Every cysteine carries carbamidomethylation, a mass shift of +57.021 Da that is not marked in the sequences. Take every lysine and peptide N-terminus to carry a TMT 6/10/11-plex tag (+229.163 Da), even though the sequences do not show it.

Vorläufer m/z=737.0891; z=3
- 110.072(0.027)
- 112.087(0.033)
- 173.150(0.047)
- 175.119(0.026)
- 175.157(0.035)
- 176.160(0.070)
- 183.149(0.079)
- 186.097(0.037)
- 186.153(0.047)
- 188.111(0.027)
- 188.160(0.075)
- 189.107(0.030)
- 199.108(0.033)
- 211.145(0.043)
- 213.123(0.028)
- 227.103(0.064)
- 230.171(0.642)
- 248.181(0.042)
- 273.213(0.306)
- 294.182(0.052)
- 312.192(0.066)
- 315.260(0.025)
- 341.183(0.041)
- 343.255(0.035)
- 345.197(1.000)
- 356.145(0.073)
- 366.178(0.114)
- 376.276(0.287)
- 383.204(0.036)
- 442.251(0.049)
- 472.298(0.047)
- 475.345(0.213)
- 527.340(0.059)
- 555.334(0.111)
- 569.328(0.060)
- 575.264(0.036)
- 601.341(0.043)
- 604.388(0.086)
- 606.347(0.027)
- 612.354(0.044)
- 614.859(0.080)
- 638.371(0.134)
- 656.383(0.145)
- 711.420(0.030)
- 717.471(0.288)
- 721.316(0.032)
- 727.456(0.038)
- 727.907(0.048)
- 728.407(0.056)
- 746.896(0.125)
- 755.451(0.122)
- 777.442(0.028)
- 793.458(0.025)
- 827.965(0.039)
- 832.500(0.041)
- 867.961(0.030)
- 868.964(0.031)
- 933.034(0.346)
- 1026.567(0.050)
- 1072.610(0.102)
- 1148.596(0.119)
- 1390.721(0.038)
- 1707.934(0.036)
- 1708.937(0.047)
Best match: DPITVPERPE(+14.02)DLEVK
Probability correct: 85%
Alternative assignments: another sequence or form (15%)
Calculated mass: 2208.2407 Da | Error: +2.1 ppm | Share of listed intensity explained: 74% | Backbone bonds with an ion: 12 of 14 | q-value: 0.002 | Measured neutral mass: 2208.245 Da
Fragment annotation: y1 (376.276), y2 (475.345), y3 (604.388), y4 (717.471), y5 (832.500), y7 (1072.610), y8^2 (614.859), y10^2 (727.907), y11^2 (777.442), y12^2 (827.965), y14^2 (933.034), b1 (345.197), b2 (442.251), b3 (555.334), b4 (656.383), b5 (755.451), b8^2 (569.328), b11^2 (746.896), b13^2 (867.961), y3-NH3^2 (294.182), y8-NH3^2 (606.347), b4-H2O (638.371), a3 (527.340), a5 (727.456), internal PI-CO (183.149), internal PE-CO (199.108), internal PI (211.145), internal PE (227.103), internal PIT (312.192), internal PE(+14.02)D (356.145), internal PER (383.204), imm. R-NH3 (112.087), intact tag (230.171), y10^2+i (728.407)

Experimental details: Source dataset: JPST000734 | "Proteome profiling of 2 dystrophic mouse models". Sample organism: Mus musculus. Sample conditions: strain: C57BL/6 background; material: tibialis anterior muscle; health: mixed: healthy and Duchenne muscular dystrophy models; multiplexed genotypes: wild type, mdx, mdx52 (3 mice each); fraction: IEF fraction 32. The protein sample was treated with trypsin for digestion. Instrument: Q Exactive; fragmentation: HCD.